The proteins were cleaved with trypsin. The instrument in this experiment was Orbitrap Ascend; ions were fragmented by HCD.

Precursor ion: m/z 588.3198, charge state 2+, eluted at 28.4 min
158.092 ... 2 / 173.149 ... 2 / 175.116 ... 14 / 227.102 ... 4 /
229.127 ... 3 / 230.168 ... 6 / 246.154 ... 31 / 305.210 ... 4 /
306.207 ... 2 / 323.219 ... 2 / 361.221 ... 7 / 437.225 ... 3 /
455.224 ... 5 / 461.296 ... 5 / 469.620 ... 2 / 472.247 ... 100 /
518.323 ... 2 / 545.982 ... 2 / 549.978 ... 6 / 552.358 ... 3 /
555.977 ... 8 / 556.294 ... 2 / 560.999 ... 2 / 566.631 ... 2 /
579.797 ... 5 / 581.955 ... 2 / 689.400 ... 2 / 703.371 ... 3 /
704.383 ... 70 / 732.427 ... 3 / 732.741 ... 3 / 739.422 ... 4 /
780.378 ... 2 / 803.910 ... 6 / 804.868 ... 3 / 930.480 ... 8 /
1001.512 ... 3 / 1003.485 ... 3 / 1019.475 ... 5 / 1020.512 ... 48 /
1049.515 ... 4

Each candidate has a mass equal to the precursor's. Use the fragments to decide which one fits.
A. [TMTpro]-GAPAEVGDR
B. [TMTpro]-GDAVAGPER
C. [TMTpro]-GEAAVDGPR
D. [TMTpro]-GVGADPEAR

D; [TMTpro]-GVGADPEAR. Matching b and y ions: 2 for A, 2 for B, 3 for C and 8 for D.

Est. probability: 90%
Peak annotations:
158.092: y1-NH3+
175.116: y1+
227.102: internal-PE
229.127: y2-NH3+
246.154: y2+
305.210: whole tag
455.224: y4-NH3+
461.296: b2+
472.247: y4+
518.323: b3+
579.797: prec-NH3++
704.383: b5+
930.480: b7+
1001.512: b8+